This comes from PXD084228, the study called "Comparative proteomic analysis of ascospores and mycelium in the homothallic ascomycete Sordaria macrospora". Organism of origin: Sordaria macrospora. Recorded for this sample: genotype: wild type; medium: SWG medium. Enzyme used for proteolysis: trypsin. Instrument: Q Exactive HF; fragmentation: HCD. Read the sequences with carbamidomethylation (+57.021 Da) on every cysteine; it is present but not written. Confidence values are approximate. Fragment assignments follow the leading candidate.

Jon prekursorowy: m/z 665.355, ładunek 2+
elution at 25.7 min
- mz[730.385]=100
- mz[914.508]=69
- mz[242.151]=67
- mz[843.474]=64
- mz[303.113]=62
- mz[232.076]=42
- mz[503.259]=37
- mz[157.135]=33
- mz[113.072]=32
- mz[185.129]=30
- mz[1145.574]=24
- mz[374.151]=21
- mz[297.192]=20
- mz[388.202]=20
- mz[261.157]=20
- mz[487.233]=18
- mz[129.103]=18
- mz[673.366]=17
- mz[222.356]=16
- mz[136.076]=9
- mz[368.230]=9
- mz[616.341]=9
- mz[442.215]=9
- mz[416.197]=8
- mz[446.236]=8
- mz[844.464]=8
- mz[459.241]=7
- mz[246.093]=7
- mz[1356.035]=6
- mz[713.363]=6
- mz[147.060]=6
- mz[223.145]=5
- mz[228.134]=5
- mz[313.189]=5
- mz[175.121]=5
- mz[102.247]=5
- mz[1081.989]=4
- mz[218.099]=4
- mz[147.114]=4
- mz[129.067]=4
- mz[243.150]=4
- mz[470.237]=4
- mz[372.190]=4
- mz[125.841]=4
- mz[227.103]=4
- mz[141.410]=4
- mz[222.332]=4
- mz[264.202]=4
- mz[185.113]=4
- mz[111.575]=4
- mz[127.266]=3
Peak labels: no assignments
Putative IDs: unidentified